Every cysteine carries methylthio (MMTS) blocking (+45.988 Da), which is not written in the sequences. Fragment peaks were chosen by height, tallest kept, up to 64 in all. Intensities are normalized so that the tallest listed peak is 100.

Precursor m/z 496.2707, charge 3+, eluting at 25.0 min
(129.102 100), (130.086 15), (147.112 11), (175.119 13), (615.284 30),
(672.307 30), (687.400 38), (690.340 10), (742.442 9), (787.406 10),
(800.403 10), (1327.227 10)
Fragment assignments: 147.11 [y1 +K], 687.40 [y6], 615.28 [b5], 672.31 [b6 +G], 800.40 [b7 +K], 129.10 [y1-H2O], 130.09 [y1-NH3]
Leading candidate: RSQQDGKPQITTK
Match confidence: good, 90%
Other contenders: none close
PTMs: none
Molecular formula: C61H107N21O22
Precursor error: +0.2 ppm
Explained intensity: 82%
Cleavages seen: 4 of 12
Organism: Saccharomyces cerevisiae
Observed mass: 1485.790 Da

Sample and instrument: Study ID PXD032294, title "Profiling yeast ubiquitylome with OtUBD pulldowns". The sample was taken from Saccharomyces cerevisiae. Conditions of this sample: material: whole cell lysate, affinity pulldown eluate; medium: YPD; time: mid-exponential phase. The peptides come from proteins digested with trypsin. The instrument in this experiment was Q Exactive.